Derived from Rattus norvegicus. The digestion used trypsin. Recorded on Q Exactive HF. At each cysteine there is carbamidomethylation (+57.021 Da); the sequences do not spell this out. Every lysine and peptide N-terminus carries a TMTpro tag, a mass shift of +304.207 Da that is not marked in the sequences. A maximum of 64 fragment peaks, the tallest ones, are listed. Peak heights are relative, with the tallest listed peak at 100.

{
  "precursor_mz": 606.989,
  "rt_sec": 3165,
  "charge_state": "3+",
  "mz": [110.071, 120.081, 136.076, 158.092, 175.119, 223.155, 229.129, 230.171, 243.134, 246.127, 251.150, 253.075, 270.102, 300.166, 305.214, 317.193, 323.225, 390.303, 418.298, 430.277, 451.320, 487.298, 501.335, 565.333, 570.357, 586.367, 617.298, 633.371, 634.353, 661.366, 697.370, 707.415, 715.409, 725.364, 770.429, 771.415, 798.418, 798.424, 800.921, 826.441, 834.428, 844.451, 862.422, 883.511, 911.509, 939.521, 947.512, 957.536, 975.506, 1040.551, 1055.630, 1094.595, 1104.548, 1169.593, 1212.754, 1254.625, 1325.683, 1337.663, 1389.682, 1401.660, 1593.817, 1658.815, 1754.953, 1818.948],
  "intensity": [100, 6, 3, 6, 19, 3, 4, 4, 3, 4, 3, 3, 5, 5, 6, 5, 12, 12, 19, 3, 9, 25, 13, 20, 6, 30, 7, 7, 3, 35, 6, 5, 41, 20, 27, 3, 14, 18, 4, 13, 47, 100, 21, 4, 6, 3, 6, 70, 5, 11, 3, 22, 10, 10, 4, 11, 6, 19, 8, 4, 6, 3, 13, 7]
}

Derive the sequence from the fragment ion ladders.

Precursor (3+) at m/z 606.989: neutral mass 1817.945 Da.

y-ion ladder, read starting at the C-terminus, from H2O plus a proton (19.018):
y1 175.119: +156.101 = R
y3 317.193: +142.074 = tentatively A + A
y4 430.277: +113.084 = L/I
y5 487.298: +57.021 = G
y6 586.367: +99.069 = V
y7 715.409: +129.042 = E
y8 844.451: +129.042 = E
y9 957.536: +113.085 = L/I
y10 1094.595: +137.059 = H
y11 1254.625: +160.030 = C(+57.02)
y12 1401.660: +147.035 = M(+15.99)
Intact peptide (MH+) less the final y ion: 417.29 = L/I with the terminal +304.21

b series, N-terminal end first, starting from the mass of a proton (1.007):
b1 418.298: +417.291 = L/I with the terminal +304.21
b2 565.333: +147.035 = M(+15.99)
b3 725.364: +160.031 = C(+57.02)
b4 862.422: +137.058 = H
b5 975.506: +113.084 = L/I
b6 1104.548: +129.042 = E
b 1389.682: +285.134 = possibly E + R, or V + W (order not shown)

The steps fix LM(+15.99)CHLEEVGL(142.074 Da)R, where a mass stands for residues that they leave open. I and L are not distinguished.

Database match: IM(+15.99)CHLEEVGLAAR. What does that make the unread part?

Gap 142.074 -> AA (142.074)
Total: 1817.945 Da calculated, 1817.945 Da from the precursor.

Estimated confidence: 0.99
Peak identities: 844.451 = y8; 110.071 = imm(H); 957.536 = y9; 834.428 = a4; 715.409 = y7; 661.366 = b3-CH4SO; 586.367 = y6; 487.298 = y5; 1094.595 = y10; 862.422 = b4; 725.364 = b3; 565.333 = b2; 1337.663 = y12-CH4SO; 418.298 = b1; 175.119 = y1; 798.424 = b4-CH4SO; 501.335 = b2-CH4SO; 826.441 = y8-H2O; 390.303 = a1; 1254.625 = y11; 1040.551 = b6-CH4SO; 1169.593 = b7-CH4SO; 1104.548 = b6; 1389.682 = b9; 617.298 = b7 2+; 1818.948 = precursor; 947.512 = a5; 911.509 = b5-CH4SO; 697.370 = a3; 1325.683 = b9-CH4SO; 305.214 = whole tag; 158.092 = y1-NH3; 975.506 = b5; 317.193 = y3; 300.166 = y3-NH3; 229.129 = y2-NH3; 1401.660 = y12; 251.150 = internal HL; 939.521 = y9-H2O; 430.277 = y4; 223.155 = internal HL-CO; 243.134 = internal LE